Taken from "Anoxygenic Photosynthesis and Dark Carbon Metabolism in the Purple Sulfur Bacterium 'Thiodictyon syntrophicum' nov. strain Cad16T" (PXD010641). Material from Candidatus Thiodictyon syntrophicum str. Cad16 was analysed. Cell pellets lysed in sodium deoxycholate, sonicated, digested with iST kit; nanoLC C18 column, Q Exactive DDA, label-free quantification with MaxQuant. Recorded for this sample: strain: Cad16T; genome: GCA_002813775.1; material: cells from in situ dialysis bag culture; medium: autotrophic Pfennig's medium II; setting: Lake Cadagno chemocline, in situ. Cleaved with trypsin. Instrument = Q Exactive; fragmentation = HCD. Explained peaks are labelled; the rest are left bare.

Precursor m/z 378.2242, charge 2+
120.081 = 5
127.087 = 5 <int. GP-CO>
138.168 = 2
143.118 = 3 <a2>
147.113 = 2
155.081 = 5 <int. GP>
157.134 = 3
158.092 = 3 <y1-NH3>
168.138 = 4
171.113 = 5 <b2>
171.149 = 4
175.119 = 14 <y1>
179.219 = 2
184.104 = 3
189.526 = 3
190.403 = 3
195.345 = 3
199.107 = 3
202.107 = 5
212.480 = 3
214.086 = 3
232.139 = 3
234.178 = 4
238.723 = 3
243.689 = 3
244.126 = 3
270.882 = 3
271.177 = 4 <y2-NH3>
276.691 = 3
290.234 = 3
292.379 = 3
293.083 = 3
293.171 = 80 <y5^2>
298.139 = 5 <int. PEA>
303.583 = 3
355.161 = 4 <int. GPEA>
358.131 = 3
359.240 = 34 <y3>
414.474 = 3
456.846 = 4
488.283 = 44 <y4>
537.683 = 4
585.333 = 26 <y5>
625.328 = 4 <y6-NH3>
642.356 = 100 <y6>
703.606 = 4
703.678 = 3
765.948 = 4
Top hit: IGPEALR [secure]
Modified residues: none
Chemical formula: C33H58N10O10
Mass error: +0.1 ppm
Bonds covered: 5 of 6
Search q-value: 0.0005
Source protein: Uncharacterized protein (THSYN_14555, A0A2K8U904)
Protein positions: 145-151
Species: Candidatus Thiodictyon
Observed mass: 754.434 Da
Residues the ladder does not order: A5-L6